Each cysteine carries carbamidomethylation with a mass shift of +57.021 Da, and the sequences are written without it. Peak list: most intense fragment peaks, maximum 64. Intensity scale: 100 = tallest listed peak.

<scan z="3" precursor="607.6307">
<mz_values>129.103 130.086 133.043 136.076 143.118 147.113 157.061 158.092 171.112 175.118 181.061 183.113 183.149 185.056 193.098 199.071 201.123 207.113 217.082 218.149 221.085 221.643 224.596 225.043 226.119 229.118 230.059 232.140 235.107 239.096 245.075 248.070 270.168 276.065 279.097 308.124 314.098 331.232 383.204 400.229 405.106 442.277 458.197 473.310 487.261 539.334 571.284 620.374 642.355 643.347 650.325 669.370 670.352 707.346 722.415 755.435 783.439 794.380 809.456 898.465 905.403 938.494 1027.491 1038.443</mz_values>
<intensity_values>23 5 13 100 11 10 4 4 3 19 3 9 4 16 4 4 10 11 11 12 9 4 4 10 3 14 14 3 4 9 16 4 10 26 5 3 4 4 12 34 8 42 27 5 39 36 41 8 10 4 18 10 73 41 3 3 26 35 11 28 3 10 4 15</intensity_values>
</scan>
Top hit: DRADIVIDESGYSPGAR
How sure: 99%
Modifications: none | Elemental formula: C76H121N23O29 | Precursor mass error: +0.1 ppm | Residues the ladder does not order: D1-D4, P14-A16
Fragment matches: 136.08 [imm Y] | 158.09 [y1-NH3] | 175.12 [y1] | 199.07 [int ES-H2O] | 201.12 [int DI-CO] | 217.08 [int ES] | 226.12 [int PGA] | 229.12 [int DI] | 245.08 [int DE] | 308.12 [int SGY] | 383.20 [y4-NH3] | 400.23 [y4] | 458.20 [b4] | 487.26 [y5] | 571.28 [b5] | 642.36 [a6] | 650.33 [y6] | 670.35 [b6] | 707.35 [y7] | 755.44 [a7] | 783.44 [b7] | 794.38 [y8] | 898.47 [b8] | 905.40 [y9-H2O] | 1027.49 [b9] | 1038.44 [y10]

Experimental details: The sample was obtained from Verticillium dahliae JR2. Recorded for this sample: strain: JR2; material: mycelium; medium: potato dextrose medium; time: 5 days growth; extract: GFP-Trap pull-down eluate. Peptides were generated by digestion with trypsin. The instrument in this experiment was Q Exactive HF. These are deconvoluted peaks, so an ion of higher charge, the precursor included, can appear at its 1+ m/z.